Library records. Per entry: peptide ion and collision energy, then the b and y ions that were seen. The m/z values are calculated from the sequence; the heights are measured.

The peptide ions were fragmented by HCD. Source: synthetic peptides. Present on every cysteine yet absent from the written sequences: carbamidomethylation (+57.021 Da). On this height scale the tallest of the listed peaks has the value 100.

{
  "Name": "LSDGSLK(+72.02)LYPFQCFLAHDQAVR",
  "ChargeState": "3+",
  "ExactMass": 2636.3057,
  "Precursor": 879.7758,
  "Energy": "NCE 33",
  "mzs": [175.1190,201.1234,316.1503,345.2245,460.2038,473.2831,573.2878,588.3100,725.3689,773.4039,796.4060,909.4901,1056.5585,1232.1042],
  "intensities": [52,13,7,4,8,27,19,13,26,10,47,28,22,100],
  "label": ["y1","b2","b3","y3","b5","y4","b6","y5","y6","b7","y7","y8","y9","b21++"]
}

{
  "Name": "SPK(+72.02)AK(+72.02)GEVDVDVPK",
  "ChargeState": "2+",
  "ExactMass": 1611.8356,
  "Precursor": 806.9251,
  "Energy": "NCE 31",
  "mzs": [147.1128,185.0921,244.1656,343.2340,385.2082,386.2160,421.7163,456.2453,458.2609,471.2505,557.3293,656.3614,672.3563,685.3459,713.3828,714.8827,763.4091,842.4254,900.4673,941.4938,957.4888,1056.5208,1155.5892,1157.6049,1228.6420,1270.6161,1369.6846,1428.7581],
  "intensities": [13,10,100,11,50,8,2,30,8,2,11,12,6,1,2,4,14,8,3,4,25,2,1,19,19,6,3,6],
  "label": ["y1","b2","y2","y3","b3","y7++","b7++","b4","y4","b8++","y5","b5","y6","b12++","b6","y12++","y13++","b7","y8","b8","y9","b9","b10","y10","y11","b11","b12","y12"]
}

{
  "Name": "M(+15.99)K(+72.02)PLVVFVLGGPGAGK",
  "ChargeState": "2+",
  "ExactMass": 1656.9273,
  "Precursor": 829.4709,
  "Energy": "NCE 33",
  "mzs": [147.1128,204.1343,332.1928,348.1588,429.2456,486.2671,543.2885,656.3726,657.3640,755.4410,756.4182,756.4324,902.5094,903.5009,1001.5778,1002.5693,1100.6462,1310.7831],
  "intensities": [15,8,6,67,31,26,52,29,14,19,7,7,42,13,39,19,23,100],
  "label": ["y1","y2","y4","b2","y5","y6","y7","y8","b5","y9","b15++","b6","y10","b7","y11","b8","y12","y14"]
}

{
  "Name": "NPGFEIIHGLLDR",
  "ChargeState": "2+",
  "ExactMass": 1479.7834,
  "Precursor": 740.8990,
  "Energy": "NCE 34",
  "mzs": [175.1190,212.1030,269.1244,290.1459,355.7008,403.2299,412.2429,416.1928,468.7849,516.3140,533.3062,545.2354,573.3355,606.8404,635.3511,658.3195,683.8775,710.3944,771.4036,823.4785,908.4625,936.5625,965.4839,1065.6051,1078.5680,1212.6736,1269.6949,1306.6790,1366.7478],
  "intensities": [37,41,16,6,9,8,3,8,3,5,5,15,64,9,16,10,54,100,3,79,2,58,1,64,2,50,43,2,2],
  "label": ["y1","b2","b3","y2","y6++","y3","y7++","b4","y8++","y4","y9++","b5","y5","y10++","y11++","b6","y12++","y6","b7","y7","b8","y8","b9","y9","b10","y10","y11","b12","y12"]
}

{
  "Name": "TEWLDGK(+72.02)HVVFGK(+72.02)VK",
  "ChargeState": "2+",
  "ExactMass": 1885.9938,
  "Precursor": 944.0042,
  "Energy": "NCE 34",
  "mzs": [147.1128,231.0975,246.1812,417.1768,446.2973,493.2951,503.3188,530.2609,621.8639,650.3872,679.3774,735.9194,749.4556,828.9590,848.5240,902.4254,985.5829,1039.4844,1138.5527,1237.6212,1242.7205,1357.7474,1441.7111,1470.8315],
  "intensities": [95,76,65,100,23,19,62,19,26,56,20,24,93,34,44,23,90,45,42,34,52,80,38,39],
  "label": ["y1","b2","y2","b3","y3","y8++","y4","b4","y10++","y5","y11++","y12++","y6","y13++","y7","b7","y8","b8","b9","b10","y10","y11","b12","y12"]
}

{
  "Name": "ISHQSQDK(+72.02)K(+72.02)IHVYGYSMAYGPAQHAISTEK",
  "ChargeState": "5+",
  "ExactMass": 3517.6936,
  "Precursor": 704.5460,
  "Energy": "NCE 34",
  "mzs": [147.1128,201.1234,276.1554,338.1823,361.1927,377.2031,434.5543,464.2351,466.2408,492.7591,541.2855,553.2729,569.7962,570.2933,577.3192,598.7990,648.3563,651.3279,672.6656,681.3315,686.8464,723.8704,752.3666,773.4046,785.4152,795.8827,796.3584,813.3864,854.9363,883.4470,913.4738,964.9787,984.5109,996.4745,1008.4947,1074.0149,1081.5636,1109.5334,1138.5851,1196.5906,1301.6484,1309.6747,1446.7335],
  "intensities": [27,8,8,13,15,7,3,25,12,6,56,6,100,66,14,3,28,80,4,4,49,34,8,29,33,3,12,4,22,41,9,35,8,7,39,6,13,9,14,13,5,17,3],
  "label": ["y1","b2","y2","b3","y10+++","y3","y12+++","y4","b4","y9++","y10++","b5","y11++","b13+++","y5","b9++","y6","y12++","b16+++","b6","y13++","b11++","y14++","b12++","y7","y15++","b7","b20+++","b13++","b14++","y8","b15++","y9","b8","b16++","b17++","y10","b18++","y11","b9","y12","b10","b11"]
}

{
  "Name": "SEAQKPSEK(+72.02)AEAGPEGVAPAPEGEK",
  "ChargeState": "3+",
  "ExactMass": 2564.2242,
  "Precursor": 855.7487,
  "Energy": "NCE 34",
  "mzs": [147.1128,217.0819,288.1190,333.1768,364.1847,416.1776,544.2725,559.2722,590.7958,630.3093,727.3621,728.3574,798.3992,897.4677,954.4891,1057.5160,1083.5317,1128.5531,1180.5845,1237.6060,1239.6034,1257.5957,1328.6328,1385.6543],
  "intensities": [16,38,15,9,10,20,8,86,16,8,100,40,75,13,51,9,9,9,28,28,9,13,16,25],
  "label": ["y1","b2","b3","y3","y7++","b4","b5","y5","y12++","y6","y7","b7","y8","y9","y10","b9","y11","b10","y12","y13","y24++","b11","b12","b13"]
}

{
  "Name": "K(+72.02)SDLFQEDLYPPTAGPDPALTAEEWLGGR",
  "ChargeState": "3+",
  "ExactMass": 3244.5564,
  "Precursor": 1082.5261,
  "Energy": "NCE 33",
  "mzs": [175.1190,289.1619,588.3253,756.3781,846.4105,917.4476,967.9839,1018.4952,1131.5793,1148.5470,1299.6692,1311.6104,1511.7489,1568.7704],
  "intensities": [51,13,12,13,14,26,100,61,31,13,97,38,19,20],
  "label": ["y1","y3","y5","y14++","y7","y8","y19++","y9","y10","b9","y12","b10","y14","y15"]
}

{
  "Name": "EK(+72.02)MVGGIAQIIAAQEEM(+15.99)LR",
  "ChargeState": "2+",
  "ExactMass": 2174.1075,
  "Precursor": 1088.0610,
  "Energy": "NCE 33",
  "mzs": [175.1190,288.2030,330.1660,435.2384,461.2065,560.2748,564.2810,674.3178,693.3236,787.4019,821.3822,858.4390,892.4193,963.4564,986.4976,1076.5405,1099.5817,1189.6245,1317.6831,1388.7202,1501.8043,1558.8258,1615.8472,1714.9156],
  "intensities": [54,6,100,8,67,6,15,10,11,8,16,7,28,43,8,57,6,28,24,44,6,62,46,11],
  "label": ["y1","y2","b2","y3","b3","b4","y4","b6","y5","b7","y6","b8","y7","y8","b9","y9","b10","y10","y11","y12","y13","y14","y15","y16"]
}

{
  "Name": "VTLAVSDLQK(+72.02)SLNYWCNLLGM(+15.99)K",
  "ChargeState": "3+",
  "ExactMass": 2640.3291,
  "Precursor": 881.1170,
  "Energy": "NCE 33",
  "mzs": [147.1128,201.1234,294.1482,314.2074,351.1697,385.2445,464.2537,484.3130,577.3378,686.3719,691.3807,799.4560,927.5146,1604.8530],
  "intensities": [34,64,21,29,98,100,48,24,14,14,32,11,21,9],
  "label": ["y1","b2","y2","b3","y3","b4","y4","b5","y5","b7","y6","b8","b9","b14"]
}

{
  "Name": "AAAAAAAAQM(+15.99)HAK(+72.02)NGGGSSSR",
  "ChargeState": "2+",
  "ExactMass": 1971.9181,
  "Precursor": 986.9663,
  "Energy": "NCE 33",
  "mzs": [214.1186,285.1557,356.1928,427.2299,498.2671,721.3223,773.8550,921.4385,992.4756,1129.5344],
  "intensities": [47,91,53,100,59,74,31,51,65,67],
  "label": ["b3","b4","b5","b6","b7","y8","y15++","y9","y10","y11"]
}

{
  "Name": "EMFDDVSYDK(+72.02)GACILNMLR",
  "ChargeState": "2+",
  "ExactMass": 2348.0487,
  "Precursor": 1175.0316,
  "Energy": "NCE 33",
  "mzs": [175.1190,261.0904,288.2030,408.1588,419.2435,523.1857,533.2864,638.2126,646.3705,737.2811,759.4545,824.3131,987.3764,1047.5438],
  "intensities": [100,74,37,13,44,15,89,39,90,11,50,7,7,60],
  "label": ["y1","b2","y2","b3","y3","b4","y4","b5","y5","b6","y6","b7","b8","y9"]
}

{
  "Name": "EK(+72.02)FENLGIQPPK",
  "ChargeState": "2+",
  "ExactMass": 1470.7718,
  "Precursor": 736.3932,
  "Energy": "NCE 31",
  "mzs": [147.1128,244.1656,320.1949,330.1660,341.2183,417.2056,469.2769,477.2344,582.3610,606.2770,639.3824,671.8719,752.4665,833.4039,866.5094,890.4254,995.5520,1003.5095,1142.6205],
  "intensities": [6,21,2,25,100,2,6,6,1,3,22,1,6,1,12,2,10,3,21],
  "label": ["y1","y2","y6++","b2","y3","b6++","y4","b3","y5","b4","y6","y11++","y7","b6","y8","b7","y9","b8","y10"]
}